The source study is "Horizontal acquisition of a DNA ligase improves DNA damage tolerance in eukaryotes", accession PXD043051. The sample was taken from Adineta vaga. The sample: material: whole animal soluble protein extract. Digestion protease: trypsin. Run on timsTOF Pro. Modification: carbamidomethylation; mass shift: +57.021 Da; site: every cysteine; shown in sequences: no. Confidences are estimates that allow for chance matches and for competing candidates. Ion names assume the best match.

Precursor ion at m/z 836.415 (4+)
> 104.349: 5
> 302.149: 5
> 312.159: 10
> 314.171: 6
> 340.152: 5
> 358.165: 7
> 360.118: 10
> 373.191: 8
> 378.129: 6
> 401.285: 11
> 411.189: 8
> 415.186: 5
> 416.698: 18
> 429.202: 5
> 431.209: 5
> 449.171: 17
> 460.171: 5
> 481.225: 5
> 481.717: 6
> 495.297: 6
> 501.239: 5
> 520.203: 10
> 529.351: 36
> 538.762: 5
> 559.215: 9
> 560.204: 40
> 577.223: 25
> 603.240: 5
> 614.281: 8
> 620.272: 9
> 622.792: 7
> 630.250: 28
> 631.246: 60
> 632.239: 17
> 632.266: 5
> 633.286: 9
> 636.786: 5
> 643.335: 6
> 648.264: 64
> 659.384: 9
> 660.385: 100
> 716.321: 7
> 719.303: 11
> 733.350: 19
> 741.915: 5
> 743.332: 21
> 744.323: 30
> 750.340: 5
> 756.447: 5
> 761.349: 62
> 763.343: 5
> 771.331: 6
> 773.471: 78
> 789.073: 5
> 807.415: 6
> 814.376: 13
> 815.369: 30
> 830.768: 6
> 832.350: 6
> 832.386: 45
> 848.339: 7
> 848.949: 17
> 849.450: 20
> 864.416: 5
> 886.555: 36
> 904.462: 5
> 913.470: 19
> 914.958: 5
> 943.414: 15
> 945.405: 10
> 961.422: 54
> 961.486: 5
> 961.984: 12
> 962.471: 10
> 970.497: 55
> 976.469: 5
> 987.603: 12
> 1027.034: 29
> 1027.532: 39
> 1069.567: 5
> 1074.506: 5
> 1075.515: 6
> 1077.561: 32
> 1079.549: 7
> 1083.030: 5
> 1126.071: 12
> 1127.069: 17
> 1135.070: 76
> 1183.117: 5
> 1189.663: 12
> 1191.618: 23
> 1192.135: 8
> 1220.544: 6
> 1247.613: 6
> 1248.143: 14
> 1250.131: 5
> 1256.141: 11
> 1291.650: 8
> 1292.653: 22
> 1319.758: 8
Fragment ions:
* 314.171 = internal IAE
* 373.191 = internal IMQ
* 378.129 = internal FDD
* 401.285 = y3
* 415.186 = internal DDAI
* 460.171 = internal NEES
* 529.351 = y4
* 559.215 = b5-H2O
* 560.204 = b5-NH3
* 577.223 = b5
* 620.272 = a6
* 630.250 = b6-H2O
* 631.246 = b6-NH3
* 648.264 = b6
* 659.384 = y11(2+)
* 660.385 = y5
* 733.350 = a7
* 743.332 = b7-H2O
* 744.323 = b7-NH3
* 756.447 = y6-NH3
* 761.349 = b7
* 773.471 = y6
* 814.376 = b8-H2O
* 815.369 = b8-NH3
* 832.386 = b8
* 848.949 = y14(2+)
* 849.450 = y14(2+) 13C
* 886.555 = y7
* 904.462 = y15-H2O(2+)
* 913.470 = y15(2+)
* 943.414 = b9-H2O
* 961.422 = b9
* 961.486 = y16-H2O(2+)
* 961.984 = y16-NH3(2+)
* 970.497 = y16(2+)
* 987.603 = y8
* 1027.034 = y17(2+)
* 1027.532 = y17(2+) 13C
* 1074.506 = b10
* 1075.515 = b10 13C
* 1077.561 = y18(2+)
* 1126.071 = y19-H2O(2+)
* 1135.070 = y19(2+)
* 1183.117 = y20-NH3(2+)
* 1189.663 = y10
* 1191.618 = y20(2+)
* 1220.544 = b22-NH3(2+)
* 1247.613 = y21-NH3(2+)
* 1256.141 = y21(2+)
* 1291.650 = y22(2+)
What it could be:
1) QAFDDAIAELDTLNEESYKDSTLIMQLLR: 0.45
2) QAFDDAIAELDTLNEDTYKDSTLIMQLLR: 0.45
Observed mass: 3341.631 Da